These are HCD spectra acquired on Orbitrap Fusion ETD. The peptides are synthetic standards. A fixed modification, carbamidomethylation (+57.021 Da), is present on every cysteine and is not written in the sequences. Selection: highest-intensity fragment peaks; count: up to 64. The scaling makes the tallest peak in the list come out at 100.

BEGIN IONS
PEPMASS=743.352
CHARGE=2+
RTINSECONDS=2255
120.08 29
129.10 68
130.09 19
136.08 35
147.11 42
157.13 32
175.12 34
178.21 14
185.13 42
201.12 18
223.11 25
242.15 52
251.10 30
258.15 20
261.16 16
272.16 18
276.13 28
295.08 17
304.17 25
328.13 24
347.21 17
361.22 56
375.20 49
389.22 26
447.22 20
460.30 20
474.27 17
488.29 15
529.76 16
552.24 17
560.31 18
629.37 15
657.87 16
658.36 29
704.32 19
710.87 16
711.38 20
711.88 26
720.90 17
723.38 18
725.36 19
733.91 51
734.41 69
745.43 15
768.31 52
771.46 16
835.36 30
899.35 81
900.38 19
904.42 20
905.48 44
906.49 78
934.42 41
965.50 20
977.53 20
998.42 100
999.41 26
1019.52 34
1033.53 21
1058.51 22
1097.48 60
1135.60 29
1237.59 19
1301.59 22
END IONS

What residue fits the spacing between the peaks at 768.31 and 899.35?
The residue matching the gap of 131.04 is methionine (M), residue mass 131.04.

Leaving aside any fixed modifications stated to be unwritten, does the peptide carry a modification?
Yes. The peptide carries the following: oxidation on M11.

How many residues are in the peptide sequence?
13 residues in total.

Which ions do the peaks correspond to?
120.08 [F immonium]; 129.10 [y1-H2O]; 130.09 [y1-NH3]; 147.11 [y1]; 157.13 [a2]; 185.13 [b2]; 242.15 [b3]; 258.15 [y2-H2O]; 276.13 [internal-AGF]; 304.17 [internal-GFV]; 361.22 [a4]; 375.20 [internal-AGFV]; 389.22 [b4]; 460.30 [a5]; 488.29 [b5]; 552.24 [y4]; 704.32 [y6-CH4SO]; 768.31 [y6]; 835.36 [y7-CH4SO]; 899.35 [y7]; 934.42 [y8-CH4SO]; 998.42 [y8]; 999.41 [y8 M+1]; 1097.48 [y9]; 1237.59 [y11-CH4SO]; 1301.59 [y11]

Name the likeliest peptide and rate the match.
IAGFVVMSEEM[Oxidation]EK (99%)